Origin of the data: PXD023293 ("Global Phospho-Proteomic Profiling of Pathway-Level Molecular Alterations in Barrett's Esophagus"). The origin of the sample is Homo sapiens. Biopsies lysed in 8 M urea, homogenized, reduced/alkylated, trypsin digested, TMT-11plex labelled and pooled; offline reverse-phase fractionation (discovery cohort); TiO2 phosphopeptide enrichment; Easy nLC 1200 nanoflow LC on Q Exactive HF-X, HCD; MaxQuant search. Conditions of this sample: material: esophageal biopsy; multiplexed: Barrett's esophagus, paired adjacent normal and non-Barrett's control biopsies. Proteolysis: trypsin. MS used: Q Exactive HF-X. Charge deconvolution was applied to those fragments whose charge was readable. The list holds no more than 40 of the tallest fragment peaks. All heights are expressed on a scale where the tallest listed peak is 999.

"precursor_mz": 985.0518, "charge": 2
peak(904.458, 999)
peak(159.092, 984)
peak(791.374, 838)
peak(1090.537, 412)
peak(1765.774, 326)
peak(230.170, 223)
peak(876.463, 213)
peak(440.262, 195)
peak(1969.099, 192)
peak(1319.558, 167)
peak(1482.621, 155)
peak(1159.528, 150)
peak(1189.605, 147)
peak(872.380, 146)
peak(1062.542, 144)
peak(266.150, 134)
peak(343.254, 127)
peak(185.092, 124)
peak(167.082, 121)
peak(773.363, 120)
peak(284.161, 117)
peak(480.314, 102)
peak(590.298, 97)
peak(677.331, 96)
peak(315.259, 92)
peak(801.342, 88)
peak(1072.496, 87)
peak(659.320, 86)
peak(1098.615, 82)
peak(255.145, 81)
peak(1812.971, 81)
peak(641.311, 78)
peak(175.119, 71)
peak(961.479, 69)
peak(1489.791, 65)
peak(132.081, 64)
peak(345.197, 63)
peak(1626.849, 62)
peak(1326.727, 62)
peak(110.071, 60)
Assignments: 175.12 (y1 +R), 440.26 (y4 +PAP), 1098.62 (y10), 1326.73 (y12 +LD), 1489.79 (y13 +Y), 1626.85 (y14 +H), 343.25 (b1 +[+229.1629]-I), 480.31 (b2 +H), 255.15 (y2-NH3), 315.26 (a1), 1969.10 (parent), 110.07 (immonium H), 230.17 (whole tag)
Possible sequences:
1. [+229.1629]-IHYLDTTTLIEPAPR, 90%
PTMs: a TMT 6/10/11-plex tag on the N-terminus | Theoretical neutral mass: 1968.0883 Da | Precursor mass error: +0.4 ppm | Neutral mass: 1968.089 Da